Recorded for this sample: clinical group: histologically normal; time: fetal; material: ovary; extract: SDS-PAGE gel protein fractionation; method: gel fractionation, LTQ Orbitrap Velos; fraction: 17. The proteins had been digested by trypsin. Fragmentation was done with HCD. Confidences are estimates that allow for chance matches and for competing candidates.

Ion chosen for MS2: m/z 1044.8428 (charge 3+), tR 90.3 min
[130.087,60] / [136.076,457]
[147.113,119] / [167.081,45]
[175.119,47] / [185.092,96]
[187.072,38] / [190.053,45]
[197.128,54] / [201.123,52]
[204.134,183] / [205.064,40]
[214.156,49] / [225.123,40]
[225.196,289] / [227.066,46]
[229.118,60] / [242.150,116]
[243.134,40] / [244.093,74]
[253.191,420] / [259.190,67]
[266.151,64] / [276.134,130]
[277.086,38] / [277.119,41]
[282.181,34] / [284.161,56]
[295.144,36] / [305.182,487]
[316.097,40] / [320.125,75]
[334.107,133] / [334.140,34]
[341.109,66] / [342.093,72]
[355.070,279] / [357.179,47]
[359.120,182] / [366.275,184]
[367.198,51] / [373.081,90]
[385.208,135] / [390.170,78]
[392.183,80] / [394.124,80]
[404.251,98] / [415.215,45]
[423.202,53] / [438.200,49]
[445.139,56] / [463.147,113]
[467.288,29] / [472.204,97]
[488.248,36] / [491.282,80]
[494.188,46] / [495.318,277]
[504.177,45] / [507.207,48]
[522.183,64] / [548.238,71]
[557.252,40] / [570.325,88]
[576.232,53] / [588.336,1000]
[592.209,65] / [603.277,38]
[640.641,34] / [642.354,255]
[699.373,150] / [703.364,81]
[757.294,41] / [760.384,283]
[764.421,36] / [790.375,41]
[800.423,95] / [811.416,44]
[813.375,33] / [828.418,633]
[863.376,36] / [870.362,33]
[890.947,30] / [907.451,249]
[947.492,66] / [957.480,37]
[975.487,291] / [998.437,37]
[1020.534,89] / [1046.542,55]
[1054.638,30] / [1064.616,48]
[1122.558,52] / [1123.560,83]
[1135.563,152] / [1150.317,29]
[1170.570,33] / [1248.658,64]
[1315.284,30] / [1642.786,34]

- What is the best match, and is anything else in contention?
  * (+42.01)-ILLEMGEFFQIQDDYLDLFGDPSVTGK (firm, 99%)

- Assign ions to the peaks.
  {"y1": 147.113, "y2": 204.134, "y3": 305.182, "y4": 404.251, "y5": 491.282, "y6": 588.336, "y7": 703.364, "y8": 760.384, "y9": 907.451, "y10": 1020.534, "y11": 1135.563, "y12": 1248.658, "b5": 642.354, "b6": 699.373, "b7": 828.418, "b8": 975.487, "b9": 1122.558, "y1-17": 130.087, "y6-18": 570.325, "b8-18": 957.480, "a7": 800.423, "a8": 947.492, "internal-PS-18": 167.081, "internal-PS": 185.092, "internal-GE": 187.072, "internal-VT": 201.123, "internal-QI-28": 214.156, "internal-LE-18": 225.123, "internal-LD": 229.118, "internal-QI": 242.150, "internal-LE": 243.134, "internal-QD": 244.093, "internal-PSV-18": 266.151, "internal-FQ": 276.134, "internal-EF": 277.119, "internal-PSV": 284.161, "internal-FF": 295.144, "internal-FGD": 320.125, "internal-GEF": 334.140, "internal-IQD": 357.179, "internal-QDD": 359.120, "internal-PSVT": 385.208, "internal-DYL": 392.183, "internal-DDY": 394.124, "internal-FFQ": 423.202, "internal-IQDD": 472.204, "internal-DDYL": 507.207, "internal-QDDY": 522.183, "immonium Y": 136.076}

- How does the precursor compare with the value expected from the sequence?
  Expected m/z 1044.8423; deviation +0.5 ppm.

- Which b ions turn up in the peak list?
  b5, b6, b7, b8 and b9.

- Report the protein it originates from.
  Farnesyl pyrophosphate synthase (FDPS, P14324), residues 297 to 323.

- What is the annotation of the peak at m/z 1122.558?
  The identity of the m/z 1122.558 peak is b9: the first 9 residues (ILLEMGEFF), charge 1+.